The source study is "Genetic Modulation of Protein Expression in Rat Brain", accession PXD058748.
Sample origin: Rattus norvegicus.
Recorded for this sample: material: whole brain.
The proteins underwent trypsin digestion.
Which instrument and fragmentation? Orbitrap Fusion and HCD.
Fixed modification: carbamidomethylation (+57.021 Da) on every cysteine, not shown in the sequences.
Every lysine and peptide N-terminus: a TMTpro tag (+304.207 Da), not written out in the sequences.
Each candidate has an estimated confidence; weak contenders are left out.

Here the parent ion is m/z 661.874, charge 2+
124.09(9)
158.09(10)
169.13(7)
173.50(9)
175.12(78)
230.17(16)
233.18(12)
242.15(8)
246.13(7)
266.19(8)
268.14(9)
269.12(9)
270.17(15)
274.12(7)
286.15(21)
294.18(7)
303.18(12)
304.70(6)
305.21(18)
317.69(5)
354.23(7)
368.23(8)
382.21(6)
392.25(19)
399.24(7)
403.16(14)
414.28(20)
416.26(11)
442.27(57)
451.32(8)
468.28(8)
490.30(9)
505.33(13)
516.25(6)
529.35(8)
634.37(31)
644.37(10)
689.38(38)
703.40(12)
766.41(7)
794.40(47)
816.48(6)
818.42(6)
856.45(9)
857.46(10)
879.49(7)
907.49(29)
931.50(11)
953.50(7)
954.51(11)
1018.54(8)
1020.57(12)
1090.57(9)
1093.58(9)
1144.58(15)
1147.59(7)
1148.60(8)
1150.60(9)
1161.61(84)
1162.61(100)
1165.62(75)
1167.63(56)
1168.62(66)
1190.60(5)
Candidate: SLECIIQR
ID confidence: high
Not ruled out: -
Calculated monoisotopic mass: 1321.7349 Da; Explained intensity: 34%; Bond coverage: 7 of 7; Protein match: Inositol polyphosphate-4-phosphatase type I A (Inpp4a, Q62784); Position in protein: 538-545; Species: Rattus norvegicus; Measured neutral mass: 1321.733 Da; Order not fixed by the main ion series: none
Annotated peaks: 158.09 [y1-NH3], 175.12 [y1], 286.15 [y2-NH3], 303.18 [y2], 305.21 [whole tag], 392.25 [b1], 399.24 [y3-NH3], 403.16 [internal-LEC], 416.26 [y3], 505.33 [b2], 516.25 [internal-LECI], 529.35 [y4], 634.37 [b3], 689.38 [y5], 766.41 [a4], 794.40 [b4], 818.42 [y6], 879.49 [a5], 907.49 [b5], 931.50 [y7], 1020.57 [b6]